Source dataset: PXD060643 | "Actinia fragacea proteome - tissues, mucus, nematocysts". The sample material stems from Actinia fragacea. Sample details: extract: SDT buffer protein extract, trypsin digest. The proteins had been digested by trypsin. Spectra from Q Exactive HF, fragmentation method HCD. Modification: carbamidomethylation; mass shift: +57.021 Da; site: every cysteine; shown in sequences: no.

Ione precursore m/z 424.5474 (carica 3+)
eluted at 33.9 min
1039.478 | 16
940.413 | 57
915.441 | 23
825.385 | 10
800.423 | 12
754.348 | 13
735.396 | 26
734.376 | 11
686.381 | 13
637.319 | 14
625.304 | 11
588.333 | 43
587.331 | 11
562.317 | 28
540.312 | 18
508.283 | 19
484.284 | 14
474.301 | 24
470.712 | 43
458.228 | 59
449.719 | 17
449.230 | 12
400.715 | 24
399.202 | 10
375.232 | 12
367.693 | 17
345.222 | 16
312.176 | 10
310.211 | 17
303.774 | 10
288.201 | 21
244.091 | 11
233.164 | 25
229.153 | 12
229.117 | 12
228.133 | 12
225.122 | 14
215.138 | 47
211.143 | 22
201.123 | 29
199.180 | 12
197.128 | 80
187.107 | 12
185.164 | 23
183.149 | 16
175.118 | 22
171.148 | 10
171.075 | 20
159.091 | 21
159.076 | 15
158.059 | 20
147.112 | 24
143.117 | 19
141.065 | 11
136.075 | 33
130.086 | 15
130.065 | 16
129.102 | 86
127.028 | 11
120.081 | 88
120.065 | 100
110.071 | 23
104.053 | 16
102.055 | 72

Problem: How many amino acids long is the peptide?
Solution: It contains 11 residues.

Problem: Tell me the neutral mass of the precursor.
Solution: 1270.620 Da, where the mass equals 3 times (m/z − 1.00728).

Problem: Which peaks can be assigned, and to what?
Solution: 102.06 (y1-18); 104.05 (immonium M); 110.07 (immonium H); 120.07 (y1); 215.14 (y2-18); 470.71 (b8^2); 625.30 (b5); 754.35 (b6); 825.39 (b7); 940.41 (b8); 1039.48 (b9)

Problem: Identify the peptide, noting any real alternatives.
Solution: KHDMLEADVIT (prob. 0.99)

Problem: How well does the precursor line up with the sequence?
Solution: The theoretical value, m/z 424.5482, yields a relative error of -1.9 ppm.

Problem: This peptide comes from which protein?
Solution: Spectrin alpha chain, non-erythrocytic 1-like (LOC116308157, A0A6P8J9G7, Actinia tenebrosa), residues 722 to 732.